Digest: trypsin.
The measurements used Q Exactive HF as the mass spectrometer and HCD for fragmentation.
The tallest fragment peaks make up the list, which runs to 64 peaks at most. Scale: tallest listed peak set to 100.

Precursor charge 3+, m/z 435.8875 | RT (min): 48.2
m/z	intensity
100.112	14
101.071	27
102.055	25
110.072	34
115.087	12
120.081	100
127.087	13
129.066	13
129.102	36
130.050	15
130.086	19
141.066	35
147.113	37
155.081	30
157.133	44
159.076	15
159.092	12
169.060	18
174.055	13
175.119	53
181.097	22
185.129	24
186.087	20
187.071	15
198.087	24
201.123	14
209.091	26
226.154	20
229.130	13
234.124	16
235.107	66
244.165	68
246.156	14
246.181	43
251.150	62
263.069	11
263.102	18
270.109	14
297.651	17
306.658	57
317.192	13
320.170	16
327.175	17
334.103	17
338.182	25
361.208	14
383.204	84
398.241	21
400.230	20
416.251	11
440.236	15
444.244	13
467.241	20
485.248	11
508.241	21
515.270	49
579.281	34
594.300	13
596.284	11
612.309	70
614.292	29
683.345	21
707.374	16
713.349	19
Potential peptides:
1) LHSFELAM[Oxidation]DVK (confidence 99%)
Mass error: -2.1 ppm
Bonds covered: 9 of 10
Precursor neutral mass: 1304.641 Da
Ion assignments: 102.055 -> Imm-E, 110.072 -> Imm-H, 120.081 -> Imm-F, 129.102 -> y1-H2O, 130.086 -> y1-NH3, 147.113 -> y1, 234.124 -> b4-H2O 2+, 246.181 -> y2, 251.150 -> b2, 320.170 -> b3-H2O, 338.182 -> b3, 361.208 -> y3, 444.244 -> y4-CH4SO, 467.241 -> b4-H2O, 485.248 -> b4, 508.241 -> y4, 579.281 -> y5, 596.284 -> b5-H2O, 614.292 -> b5